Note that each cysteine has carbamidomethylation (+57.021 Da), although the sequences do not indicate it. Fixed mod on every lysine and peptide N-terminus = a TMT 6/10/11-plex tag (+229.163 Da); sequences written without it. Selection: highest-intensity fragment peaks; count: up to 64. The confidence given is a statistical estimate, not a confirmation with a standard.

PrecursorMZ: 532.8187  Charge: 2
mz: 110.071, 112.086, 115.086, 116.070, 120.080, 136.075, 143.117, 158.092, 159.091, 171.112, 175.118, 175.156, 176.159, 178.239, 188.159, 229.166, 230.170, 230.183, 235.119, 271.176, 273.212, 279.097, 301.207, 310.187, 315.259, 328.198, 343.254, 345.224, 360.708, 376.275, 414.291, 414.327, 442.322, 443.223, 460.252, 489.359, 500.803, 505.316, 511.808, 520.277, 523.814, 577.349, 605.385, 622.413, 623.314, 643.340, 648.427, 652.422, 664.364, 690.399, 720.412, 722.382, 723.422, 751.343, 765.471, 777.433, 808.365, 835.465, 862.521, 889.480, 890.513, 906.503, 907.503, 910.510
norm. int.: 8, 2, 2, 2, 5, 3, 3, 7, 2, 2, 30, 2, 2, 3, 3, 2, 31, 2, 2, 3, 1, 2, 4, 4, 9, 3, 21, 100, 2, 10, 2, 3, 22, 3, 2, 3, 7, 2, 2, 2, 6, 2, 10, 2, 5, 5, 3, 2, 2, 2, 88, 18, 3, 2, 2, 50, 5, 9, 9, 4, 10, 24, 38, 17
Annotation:
Imm-R-NH3	112.09
Imm-Y	136.08
internal GI-CO	143.12
y1-NH3	158.09
internal GI	171.11
y1	175.12
tag ion	230.17
y2-NH3	271.18
internal YD	279.10
a1	315.26
y3-NH3	328.20
b1	343.25
y3	345.22
a2	414.33
b2	442.32
y4-NH3	443.22
y4	460.25
precursor-H2O++	523.81
b3	605.39
y5	623.31
b4	720.41
y6	722.38
b5	777.43
a6	862.52
b6	890.51
Proposed sequence: LVYDGIR [near certain, 99%]
Monoisotopic mass: 1063.6229 Da
Precursor mass error: -0.0 ppm
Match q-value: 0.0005
Protein match: Catenin alpha 1 (CTNNA1, A0ABI7ZCV9)
Location: 639-645
Order taken from the database: none

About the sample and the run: The sample derives from Felis catus. Sample details: material: kidney cortex. The digestion used trypsin. The spectra were recorded on Orbitrap Fusion Lumos.